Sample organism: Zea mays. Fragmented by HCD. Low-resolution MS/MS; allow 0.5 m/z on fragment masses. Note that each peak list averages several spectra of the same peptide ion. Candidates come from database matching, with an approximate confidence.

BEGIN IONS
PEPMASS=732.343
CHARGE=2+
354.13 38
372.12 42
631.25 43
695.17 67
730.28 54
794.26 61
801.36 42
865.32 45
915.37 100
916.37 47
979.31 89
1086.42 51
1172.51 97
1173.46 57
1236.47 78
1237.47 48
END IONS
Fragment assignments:
y8: 979.31
y11: 1236.47
y5: 695.17
y6: 794.26
y11 isotope: 1237.47
y7: 865.32
b4: 372.12
b4-H2O: 354.13
Plausible peptides:
* NLSGINAVDEEM[Oxidation]R (firm, 99%)
Modified residues: oxidation on M12; Theoretical neutral mass: 1462.6722 Da; Intensity explained: 49%; Backbone bonds with an ion: 6 of 12